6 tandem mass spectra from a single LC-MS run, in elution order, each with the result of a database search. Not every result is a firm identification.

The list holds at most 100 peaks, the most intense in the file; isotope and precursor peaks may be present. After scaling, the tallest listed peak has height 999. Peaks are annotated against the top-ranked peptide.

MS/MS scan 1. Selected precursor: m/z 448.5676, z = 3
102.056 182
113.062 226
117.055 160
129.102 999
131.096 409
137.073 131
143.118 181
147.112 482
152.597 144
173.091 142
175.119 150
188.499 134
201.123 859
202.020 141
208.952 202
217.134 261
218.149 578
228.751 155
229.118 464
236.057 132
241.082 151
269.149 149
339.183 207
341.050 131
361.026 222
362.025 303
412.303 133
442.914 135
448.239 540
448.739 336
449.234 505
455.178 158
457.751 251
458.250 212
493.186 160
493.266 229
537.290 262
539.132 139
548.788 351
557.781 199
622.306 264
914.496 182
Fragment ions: 147.112 (y1 +K), 218.149 (y2 +A), 914.496 (y9), 457.751 (y9(2+)), 493.266 (y10(2+) +A), 557.781 (y11(2+) +E), 622.306 (y12(2+) +E), 229.118 (b2 +VE), 129.102 (y1-18), 548.788 (y11-18(2+)), 201.123 (a2), 102.056 (imm E), 458.250 (y9(2+) iso1)
Sequence: VEEAGGPVKEEAK with an M+1 precursor (0.99)
Mods: none
Formula: C57H95N15O22

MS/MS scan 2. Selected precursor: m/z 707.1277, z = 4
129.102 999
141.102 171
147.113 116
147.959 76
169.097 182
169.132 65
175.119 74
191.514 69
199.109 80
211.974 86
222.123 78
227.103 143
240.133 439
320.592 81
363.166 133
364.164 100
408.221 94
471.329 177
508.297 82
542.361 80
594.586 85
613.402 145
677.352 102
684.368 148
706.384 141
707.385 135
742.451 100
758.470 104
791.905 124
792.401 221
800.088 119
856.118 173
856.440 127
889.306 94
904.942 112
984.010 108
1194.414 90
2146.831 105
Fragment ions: 147.113 (y1 +K), 471.329 (y4 +PVK), 542.361 (y5 +A), 613.402 (y6 +A), 742.451 (y7 +E), 791.905 (y15(2+)), 856.440 (y16(2+) +E), 904.942 (y17(2+) +P), 800.088 (y23(3+)), 856.118 (y25(3+) +PA), 508.297 (b10(2+)), 129.102 (y1-18), 240.133 (b2-18), 169.097 (b3-18(2+)), 408.221 (b4-18), 792.401 (y15(2+) iso1)
Sequence: EKPAPAPKPVPEPEAALDDEEAAPVKK with an M+2 precursor (0.90)
Mods: none
Formula: C126H203N31O42

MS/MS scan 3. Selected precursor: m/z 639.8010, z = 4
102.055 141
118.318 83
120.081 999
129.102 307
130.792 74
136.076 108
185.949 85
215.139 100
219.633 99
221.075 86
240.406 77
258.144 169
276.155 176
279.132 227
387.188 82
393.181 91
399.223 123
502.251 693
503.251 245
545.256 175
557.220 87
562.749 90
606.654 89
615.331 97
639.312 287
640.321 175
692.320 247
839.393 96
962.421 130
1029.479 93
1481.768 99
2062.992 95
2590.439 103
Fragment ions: 276.155 (y2 +EK), 502.251 (y4 +PE), 615.331 (y5 +L), 545.256 (b5), 692.320 (b6 +F), 839.393 (b7 +F), 129.102 (y1-18), 258.144 (y2-18), 387.188 (y3-18), 962.421 (b17-17(2+)), 215.139 (int. TL), 102.055 (imm E), 120.081 (imm F), 503.251 (y4 iso1)
Sequence: KGETEFFEAEKENEGNTLPEEK with an M+1 precursor (0.80)

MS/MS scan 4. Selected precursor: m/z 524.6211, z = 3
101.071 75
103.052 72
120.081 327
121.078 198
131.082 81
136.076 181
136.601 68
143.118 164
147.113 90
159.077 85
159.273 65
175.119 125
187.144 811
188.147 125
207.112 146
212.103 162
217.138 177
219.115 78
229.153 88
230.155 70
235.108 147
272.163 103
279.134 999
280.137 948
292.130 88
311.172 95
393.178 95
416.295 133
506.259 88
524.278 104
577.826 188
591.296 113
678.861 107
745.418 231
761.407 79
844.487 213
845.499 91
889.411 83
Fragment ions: 147.113 (y1 +K), 416.295 (y3 +IR), 745.418 (y6 +AEE), 844.487 (y7 +V), 577.826 (y10(2+) +PNV), 678.861 (y12(2+) +DS), 187.144 (a2), 311.172 (int. PNV), 188.147 (a2 iso1)
Sequence: TLDSPNVVAEEIRK with an M+1 precursor (0.90)
Mods: none
Formula: C67H115N19O24

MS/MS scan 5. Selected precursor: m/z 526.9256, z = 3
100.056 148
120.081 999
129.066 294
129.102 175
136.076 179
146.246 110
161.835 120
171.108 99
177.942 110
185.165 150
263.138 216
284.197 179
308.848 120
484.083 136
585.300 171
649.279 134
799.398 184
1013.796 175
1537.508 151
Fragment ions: 585.300 (y5), 799.398 (y7 +VD), 129.102 (y1-18), 120.081 (imm F)
Sequence: QQFFDLVDHDSVK with an M+1 precursor (0.60)

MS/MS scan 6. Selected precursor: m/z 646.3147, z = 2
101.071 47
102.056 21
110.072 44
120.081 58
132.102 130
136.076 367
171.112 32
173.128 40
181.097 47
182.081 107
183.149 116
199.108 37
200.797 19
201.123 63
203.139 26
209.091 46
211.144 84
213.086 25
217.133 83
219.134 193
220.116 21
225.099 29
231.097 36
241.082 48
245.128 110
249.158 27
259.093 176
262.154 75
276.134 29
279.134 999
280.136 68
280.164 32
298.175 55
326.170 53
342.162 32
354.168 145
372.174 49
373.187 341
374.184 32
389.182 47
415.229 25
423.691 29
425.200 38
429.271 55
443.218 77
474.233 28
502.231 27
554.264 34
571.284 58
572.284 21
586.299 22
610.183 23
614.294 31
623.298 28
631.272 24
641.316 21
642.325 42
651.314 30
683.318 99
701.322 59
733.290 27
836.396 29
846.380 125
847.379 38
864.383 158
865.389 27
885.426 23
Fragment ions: 182.081 (y1 +Y), 279.134 (y2 +P), 554.264 (y4 +FQ), 651.314 (y5 +P), 259.093 (b2 +EE), 372.174 (b3 +I), 443.218 (b4 +A), 641.316 (b6 +PT), 885.426 (b8 +PF), 389.182 (y3-18), 241.082 (b2-18), 354.168 (b3-18), 425.200 (b4-18), 623.298 (b6-18), 102.056 (a1), 231.097 (a2), 171.112 (int. PT-28), 181.097 (int. PT-18), 199.108 (int. PT), 217.133 (int. PF-28), 245.128 (int. PF), 276.134 (int. FQ), 373.187 (int. PFQ), 474.233 (int. TPFQ), 571.284 (int. PTPFQ), 101.071 (imm Q), 120.081 (imm F), 136.076 (imm Y), 280.136 (y2 iso1), 572.284 (int. PTPFQ iso1)
Sequence: EEIAPTPFQPY (0.99)
Mods: none
Formula: C61H86N12O19

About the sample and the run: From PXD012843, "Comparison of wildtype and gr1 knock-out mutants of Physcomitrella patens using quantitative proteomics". The sample under study is from Physcomitrium patens. The digest was prepared with trypsin. MS instrument: Q Exactive | fragmentation: HCD.